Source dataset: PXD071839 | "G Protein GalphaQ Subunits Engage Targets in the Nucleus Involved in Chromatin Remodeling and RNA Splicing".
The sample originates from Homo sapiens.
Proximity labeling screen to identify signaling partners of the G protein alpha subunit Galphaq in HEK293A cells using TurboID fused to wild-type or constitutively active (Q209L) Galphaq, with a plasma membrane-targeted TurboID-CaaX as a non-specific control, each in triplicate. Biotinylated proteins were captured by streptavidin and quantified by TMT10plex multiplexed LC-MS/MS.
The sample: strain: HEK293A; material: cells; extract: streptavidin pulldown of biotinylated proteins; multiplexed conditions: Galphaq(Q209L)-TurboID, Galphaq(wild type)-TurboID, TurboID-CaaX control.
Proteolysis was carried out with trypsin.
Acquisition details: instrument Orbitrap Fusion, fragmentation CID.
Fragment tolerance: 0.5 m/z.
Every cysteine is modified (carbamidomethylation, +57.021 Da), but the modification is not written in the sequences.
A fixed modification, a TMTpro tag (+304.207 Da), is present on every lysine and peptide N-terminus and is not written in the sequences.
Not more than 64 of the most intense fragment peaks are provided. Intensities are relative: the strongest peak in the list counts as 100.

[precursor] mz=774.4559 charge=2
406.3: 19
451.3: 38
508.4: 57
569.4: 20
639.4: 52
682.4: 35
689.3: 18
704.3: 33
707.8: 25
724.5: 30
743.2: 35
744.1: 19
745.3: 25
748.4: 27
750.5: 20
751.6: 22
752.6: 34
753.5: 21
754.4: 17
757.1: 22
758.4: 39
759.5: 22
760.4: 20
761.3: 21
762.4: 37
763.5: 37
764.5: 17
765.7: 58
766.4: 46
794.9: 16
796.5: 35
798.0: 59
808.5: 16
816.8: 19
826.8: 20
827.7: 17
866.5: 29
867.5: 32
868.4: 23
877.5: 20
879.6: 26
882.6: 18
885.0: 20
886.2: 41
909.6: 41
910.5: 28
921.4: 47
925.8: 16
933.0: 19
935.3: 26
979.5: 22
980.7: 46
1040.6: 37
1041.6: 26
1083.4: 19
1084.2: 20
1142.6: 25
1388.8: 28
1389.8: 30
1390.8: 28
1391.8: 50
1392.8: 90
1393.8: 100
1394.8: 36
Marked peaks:
| m/z | ion |
|---|---|
| 451.3 | y1 +K |
| 508.4 | y2 +G |
| 639.4 | y3 +M |
| 752.6 | y4 +L |
| 866.5 | y5 +N |
| 979.5 | y6 +L |
| 1142.6 | y7 +Y |
| 406.3 | b1 +T |
| 569.4 | b2 +Y |
| 682.4 | b3 +L |
| 796.5 | b4 +N |
| 909.6 | b5 +L |
| 1040.6 | b6 +M |
| 765.7 | prec-H2O++ |
| 753.5 | y4 isotope |
| 910.5 | b5 isotope |
| 1041.6 | b6 isotope |
Peptide call: TYLNLMGK
Reliability: confident
PTMs: only the fixed ones
Molecular formula: C58[13C]14H120N12[15N]4O18S
Explained intensity: 29%
Bond coverage: 7 of 7
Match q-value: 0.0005
Protein's organism: Homo sapiens
Precursor neutral mass: 1546.897 Da
Order taken from the database: none